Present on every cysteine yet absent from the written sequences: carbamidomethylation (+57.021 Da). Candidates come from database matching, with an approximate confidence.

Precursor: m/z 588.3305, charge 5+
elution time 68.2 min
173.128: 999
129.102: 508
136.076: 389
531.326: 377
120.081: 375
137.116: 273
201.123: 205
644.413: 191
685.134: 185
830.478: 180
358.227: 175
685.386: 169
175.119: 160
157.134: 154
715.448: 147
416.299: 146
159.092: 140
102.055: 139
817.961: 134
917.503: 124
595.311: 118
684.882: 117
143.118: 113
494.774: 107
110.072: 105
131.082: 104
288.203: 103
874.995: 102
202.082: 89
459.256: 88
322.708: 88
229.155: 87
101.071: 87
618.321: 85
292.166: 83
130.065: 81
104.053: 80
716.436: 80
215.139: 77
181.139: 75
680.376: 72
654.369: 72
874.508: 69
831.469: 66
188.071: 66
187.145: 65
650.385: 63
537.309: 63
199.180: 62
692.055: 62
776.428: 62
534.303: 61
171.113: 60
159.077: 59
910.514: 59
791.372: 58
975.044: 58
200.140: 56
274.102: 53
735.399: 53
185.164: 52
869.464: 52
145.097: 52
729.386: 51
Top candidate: SLYKNKEIFLRELISNASDALDKIR at M+1, 0.90
Formula: C131H218N36O40 | Calculated mass: 2935.6131 Da | Intensity explained: 59% | Cleavages seen: 14 of 24 | Taxon: Homo sapiens
Marked peaks: 175.119 = y1 +R; 288.203 = y2 +I; 416.299 = y3 +K; 531.326 = y4 +D; 644.413 = y5 +L; 322.708 = y5 2+; 715.448 = y6 +A; 358.227 = y6 2+; 830.478 = y7 +D; 917.503 = y8 +S; 459.256 = y8 2+; 494.774 = y9 2+ +A; 595.311 = y11 2+ +SN; 654.369 = y17 3+; 692.055 = y18 3+ +I; 201.123 = b2 +SL; 817.961 = b13 2+; 874.508 = b14 2+ +I; 975.044 = b16 2+ +SN; 200.140 = y3-NH3 2+; 173.128 = a2; 131.082 = internal AS-CO; 159.077 = internal AS; 202.082 = internal SN; 274.102 = internal ASD; 292.166 = internal YK; 534.303 = internal YKNK; 102.055 = E immonium; 120.081 = F immonium; 136.076 = Y immonium

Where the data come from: Taxonomy: Homo sapiens. The sample: material: cell lysate; method: SILAC, Q Exactive; silac pair: MCF-10A vs MCF-7. Acquired with HCD fragmentation.